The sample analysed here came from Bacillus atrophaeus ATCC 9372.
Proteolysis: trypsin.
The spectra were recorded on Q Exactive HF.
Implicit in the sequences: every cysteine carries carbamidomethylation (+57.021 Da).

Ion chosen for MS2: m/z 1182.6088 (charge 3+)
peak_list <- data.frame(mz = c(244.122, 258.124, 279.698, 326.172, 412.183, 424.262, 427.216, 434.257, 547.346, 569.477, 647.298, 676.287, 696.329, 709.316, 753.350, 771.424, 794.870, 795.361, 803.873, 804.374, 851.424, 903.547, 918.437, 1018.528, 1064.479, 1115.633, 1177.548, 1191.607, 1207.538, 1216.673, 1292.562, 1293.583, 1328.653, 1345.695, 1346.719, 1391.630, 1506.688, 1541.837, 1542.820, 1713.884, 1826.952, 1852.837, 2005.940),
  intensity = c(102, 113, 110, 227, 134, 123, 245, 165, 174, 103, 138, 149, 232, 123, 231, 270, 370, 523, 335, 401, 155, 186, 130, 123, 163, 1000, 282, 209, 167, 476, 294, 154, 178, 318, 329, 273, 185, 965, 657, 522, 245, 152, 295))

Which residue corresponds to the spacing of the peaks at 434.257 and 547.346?
The gap equals 113.089 and corresponds to leucine or isoleucine (L/I), which has a residue mass of 113.084.

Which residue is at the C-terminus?
Lysine (K).

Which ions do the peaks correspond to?
326.17 is int. PVE | 427.22 is int. PVET | 434.26 is y4 | 547.35 is y5 | 676.29 is b6 | 696.33 is b12^2 | 753.35 is b13^2 | 771.42 is y15^2 | 794.87 is b14-H2O^2 | 795.36 is b14-NH3^2 | 803.87 is b14^2 | 804.37 is b14^2+i | 851.42 is b15-H2O^2 | 903.55 is y9 | 1064.48 is b9 | 1115.63 is y11 | 1177.55 is b10 | 1216.67 is y12 | 1292.56 is b11 | 1345.70 is y13 | 1391.63 is b12 | 1541.84 is y15 | 1713.88 is y17 | 1826.95 is y18

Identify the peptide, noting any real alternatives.
TAM(ox)ENLKEMIDVNTIIGDPVETPDGSVILTVSK
Certainty: highly likely, 85%
Alternatives: TAMENLKEM(ox)IDVNTIIGDPVETPDGSVILTVSK [less likely, 10%]

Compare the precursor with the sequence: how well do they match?
The calculated value is m/z 1182.6037, and the resulting error is +4.3 ppm.

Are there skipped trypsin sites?
The sequence shows 1: after K7.